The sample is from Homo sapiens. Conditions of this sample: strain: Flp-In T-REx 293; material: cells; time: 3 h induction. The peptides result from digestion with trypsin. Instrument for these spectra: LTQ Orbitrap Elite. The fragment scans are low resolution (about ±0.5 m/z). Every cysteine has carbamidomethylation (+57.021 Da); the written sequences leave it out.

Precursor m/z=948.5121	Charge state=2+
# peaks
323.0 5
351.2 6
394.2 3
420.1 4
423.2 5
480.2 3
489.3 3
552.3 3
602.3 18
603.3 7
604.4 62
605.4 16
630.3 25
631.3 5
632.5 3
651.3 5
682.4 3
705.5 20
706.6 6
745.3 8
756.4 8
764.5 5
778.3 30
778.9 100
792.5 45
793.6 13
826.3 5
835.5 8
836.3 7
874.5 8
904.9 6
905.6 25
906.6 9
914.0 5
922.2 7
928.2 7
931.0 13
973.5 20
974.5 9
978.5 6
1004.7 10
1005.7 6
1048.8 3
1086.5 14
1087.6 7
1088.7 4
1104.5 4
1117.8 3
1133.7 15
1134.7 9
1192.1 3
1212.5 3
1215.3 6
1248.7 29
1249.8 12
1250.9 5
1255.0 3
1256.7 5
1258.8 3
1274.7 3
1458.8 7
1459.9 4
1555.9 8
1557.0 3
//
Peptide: EPNPPIDEVISTPGVVAR(+6)
Chance of being right: 0.99
Formula: C77[13C]6H136N22O28
Calculated mass: 1895.0096 Da
Matched intensity: 70%
Cleavages seen: 11 of 17
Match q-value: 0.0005
Peak identities: 351.2 y3, 489.3 y5-H2O, 604.4 y6, 605.4 y6 M+1, 630.3 b6-H2O, 705.5 y7, 706.6 y7 M+1, 745.3 b7-H2O, 778.9 y15^2, 792.5 y8, 793.6 y8 M+1, 835.5 y16^2, 874.5 b8-H2O, 905.6 y9, 906.6 y9 M+1, 973.5 b9-H2O, 1004.7 y10, 1005.7 y10 M+1, 1086.5 b10-H2O, 1104.5 b10, 1133.7 y11, 1134.7 y11 M+1, 1248.7 y12, 1249.8 y12 M+1, 1274.7 b12-H2O, 1458.8 y14, 1459.9 y14 M+1, 1555.9 y15, 1557.0 y15 M+1